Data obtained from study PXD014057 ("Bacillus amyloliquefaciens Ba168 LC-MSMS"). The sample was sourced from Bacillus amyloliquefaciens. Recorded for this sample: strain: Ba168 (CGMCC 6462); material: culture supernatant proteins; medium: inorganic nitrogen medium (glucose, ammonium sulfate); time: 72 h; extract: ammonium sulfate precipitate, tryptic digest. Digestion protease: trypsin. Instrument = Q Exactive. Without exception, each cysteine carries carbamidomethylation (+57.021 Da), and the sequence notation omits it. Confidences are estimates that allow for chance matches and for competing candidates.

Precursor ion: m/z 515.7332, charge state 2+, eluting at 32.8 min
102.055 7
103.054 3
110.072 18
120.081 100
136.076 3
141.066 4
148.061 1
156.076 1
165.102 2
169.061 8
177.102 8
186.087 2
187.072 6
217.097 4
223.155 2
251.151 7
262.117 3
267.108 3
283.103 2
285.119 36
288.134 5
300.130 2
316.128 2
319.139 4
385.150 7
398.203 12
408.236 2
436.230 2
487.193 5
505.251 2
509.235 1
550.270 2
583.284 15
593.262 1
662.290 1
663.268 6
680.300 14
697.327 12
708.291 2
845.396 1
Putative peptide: EGFNGQLHE - 0.99
Mods: none
Monoisotopic mass: 1029.4516 Da
Mass error: +0.3 ppm
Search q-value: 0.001
Source protein: VWA domain-containing protein (PV946_06475, A0AAP3YDV8)
Neutral mass: 1029.452 Da
Termini: one end was not made by the enzyme
Residues the ladder does not order: E1-G2, G5-Q6
Explained peaks: 120.08 -> imm(F), 285.12 -> y2, 110.07 -> imm(H), 583.28 -> y5, 680.30 -> y6-NH3, 697.33 -> y6, 398.20 -> y3, 169.06 -> b2-H2O, 251.15 -> int. LH, 102.06 -> a1, 187.07 -> b2, 487.19 -> b5-H2O, 319.14 -> int. GFN, 262.12 -> int. FN, 267.11 -> y2-H2O, 436.23 -> int. GQLH, 300.13 -> int. NGQ, 316.13 -> b3-H2O, 186.09 -> int. GQ, 223.16 -> int. LH-CO, 148.06 -> y1, 509.24 -> y4-NH3